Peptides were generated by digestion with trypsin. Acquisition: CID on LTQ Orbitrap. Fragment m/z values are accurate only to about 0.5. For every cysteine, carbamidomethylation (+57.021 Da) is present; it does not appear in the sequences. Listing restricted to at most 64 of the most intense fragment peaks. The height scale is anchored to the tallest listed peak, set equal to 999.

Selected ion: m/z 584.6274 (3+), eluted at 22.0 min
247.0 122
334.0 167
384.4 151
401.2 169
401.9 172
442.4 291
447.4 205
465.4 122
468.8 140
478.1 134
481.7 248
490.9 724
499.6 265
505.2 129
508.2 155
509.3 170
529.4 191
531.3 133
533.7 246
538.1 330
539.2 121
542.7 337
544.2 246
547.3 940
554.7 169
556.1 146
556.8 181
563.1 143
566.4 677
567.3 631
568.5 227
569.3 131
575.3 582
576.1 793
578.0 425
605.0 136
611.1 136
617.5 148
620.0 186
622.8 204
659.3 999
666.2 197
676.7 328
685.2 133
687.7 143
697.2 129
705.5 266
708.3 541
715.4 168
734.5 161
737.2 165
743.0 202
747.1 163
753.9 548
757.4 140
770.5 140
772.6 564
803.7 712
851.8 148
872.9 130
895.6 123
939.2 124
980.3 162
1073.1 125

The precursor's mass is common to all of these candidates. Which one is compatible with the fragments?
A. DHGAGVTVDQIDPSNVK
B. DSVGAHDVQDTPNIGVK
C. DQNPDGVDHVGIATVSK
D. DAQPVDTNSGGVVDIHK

Chosen: A (DHGAGVTVDQIDPSNVK). Matches (b and y ions) = 13 for A, 5 for B, 6 for C and 3 for D.

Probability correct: 99%
Identified fragments:
447.4,y4
544.2,y5
659.3,y6
772.6,y7
508.2,y9(2+)
980.3,b10
490.9,b10(2+)
547.3,b11(2+)
605.0,b12(2+)
697.2,b14(2+)
753.9,b15(2+)
803.7,b16(2+)